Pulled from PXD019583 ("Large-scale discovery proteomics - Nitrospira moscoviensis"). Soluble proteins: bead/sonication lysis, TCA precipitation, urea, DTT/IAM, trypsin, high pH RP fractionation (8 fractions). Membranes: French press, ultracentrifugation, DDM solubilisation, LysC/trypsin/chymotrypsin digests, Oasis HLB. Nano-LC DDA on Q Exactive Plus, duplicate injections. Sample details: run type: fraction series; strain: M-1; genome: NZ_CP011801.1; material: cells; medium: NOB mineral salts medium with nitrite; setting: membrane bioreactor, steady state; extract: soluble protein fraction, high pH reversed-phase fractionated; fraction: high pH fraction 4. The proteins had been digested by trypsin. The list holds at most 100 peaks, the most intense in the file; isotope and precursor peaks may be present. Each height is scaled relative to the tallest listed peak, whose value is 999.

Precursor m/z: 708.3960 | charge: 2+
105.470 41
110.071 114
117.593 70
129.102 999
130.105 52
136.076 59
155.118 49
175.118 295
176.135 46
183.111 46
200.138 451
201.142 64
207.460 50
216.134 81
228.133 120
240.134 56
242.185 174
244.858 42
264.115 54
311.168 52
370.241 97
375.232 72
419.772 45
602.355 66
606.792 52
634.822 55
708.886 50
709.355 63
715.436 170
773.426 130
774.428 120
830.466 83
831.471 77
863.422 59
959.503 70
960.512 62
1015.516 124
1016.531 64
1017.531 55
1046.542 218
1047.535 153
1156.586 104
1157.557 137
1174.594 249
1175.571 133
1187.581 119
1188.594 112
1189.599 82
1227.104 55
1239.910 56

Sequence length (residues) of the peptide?
A total of 12 residues.

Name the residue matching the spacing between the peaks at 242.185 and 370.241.
The gap is 128.056, which matches glutamine (Q), residue mass 128.059.

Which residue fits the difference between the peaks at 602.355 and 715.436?
The gap amounts to 113.081; the matching residue is leucine or isoleucine (L/I) at residue mass 113.084.

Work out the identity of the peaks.
175.118 is y1 +R, 375.232 is y3 +SL, 602.355 is y5 +QV, 715.436 is y6 +L, 830.466 is y7 +D, 959.503 is y8 +E, 1046.542 is y9 +S, 1174.594 is y10 +Q, 242.185 is b2 +LK, 370.241 is b3 +Q, 1156.586 is y10-H2O, 1157.557 is y10-NH3, 831.471 is y7 13C, 960.512 is y8 13C

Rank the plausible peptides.
1. LKQSEDLQVSLR, high, 99%

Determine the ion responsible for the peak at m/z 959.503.
Assignment for m/z 959.503: y8, i.e. the last 8 residues (EDLQVSLR), charge 1+.

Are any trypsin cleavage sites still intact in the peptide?
1, C-terminal to K2.

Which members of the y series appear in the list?
y1, y3, y5, y6, y7, y8, y9 and y10.

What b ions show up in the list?
b2 and b3.